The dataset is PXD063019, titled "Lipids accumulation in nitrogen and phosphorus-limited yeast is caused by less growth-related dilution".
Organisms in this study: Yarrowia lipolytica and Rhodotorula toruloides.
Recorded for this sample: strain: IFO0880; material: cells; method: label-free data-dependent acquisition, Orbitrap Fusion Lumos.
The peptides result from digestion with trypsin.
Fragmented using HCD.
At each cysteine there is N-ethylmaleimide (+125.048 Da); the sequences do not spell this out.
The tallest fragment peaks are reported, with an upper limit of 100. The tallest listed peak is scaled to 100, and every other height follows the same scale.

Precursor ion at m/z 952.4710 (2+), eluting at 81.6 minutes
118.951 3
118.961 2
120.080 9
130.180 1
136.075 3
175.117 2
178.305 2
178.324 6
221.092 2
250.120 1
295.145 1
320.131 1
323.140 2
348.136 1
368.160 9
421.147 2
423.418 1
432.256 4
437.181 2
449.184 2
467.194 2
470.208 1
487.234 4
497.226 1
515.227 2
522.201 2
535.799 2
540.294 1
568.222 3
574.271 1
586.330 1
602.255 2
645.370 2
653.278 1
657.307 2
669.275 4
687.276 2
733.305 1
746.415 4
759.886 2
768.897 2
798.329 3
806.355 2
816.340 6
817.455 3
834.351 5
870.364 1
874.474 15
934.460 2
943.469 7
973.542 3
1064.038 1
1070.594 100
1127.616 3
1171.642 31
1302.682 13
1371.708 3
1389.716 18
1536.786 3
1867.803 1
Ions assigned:
* 175.117 = y1 +R
* 432.256 = y4 +GSI
* 645.370 = y6 +NV
* 746.415 = y7 +T
* 817.455 = y8 +A
* 874.474 = y9 +G
* 973.542 = y10 +V
* 1070.594 = y11 +P
* 535.799 = y11++
* 1171.642 = y12 +T
* 586.330 = y12++
* 1302.682 = y13 +M
* 1389.716 = y14 +S
* 1536.786 = y15 +F
* 768.897 = y15++
* 221.092 = b2 +YG
* 368.160 = b3 +F
* 515.227 = b4 +F
* 602.255 = b5 +S
* 733.305 = b6 +M
* 834.351 = b7 +T
* 1371.708 = y14-H2O
* 759.886 = y15-H2O++
* 816.340 = b7-H2O
* 487.234 = a4
* 806.355 = a7
* 943.469 = p-H2O++
* 295.145 = int. FF
* 467.194 = int. FSMT
* 120.080 = immonium F
* 136.075 = immonium Y
Top candidate: YGFFSMTPVGATNVGSIR
Conf.: confident
Modifications: none | Chemical formula: C86H130N22O25S | Precursor error: -1.2 ppm | Backbone bonds with an ion: 13 of 17 | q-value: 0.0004 | Observed mass: 1902.927 Da | Order taken from the database: Y1-G2, N13-V14, G15-I17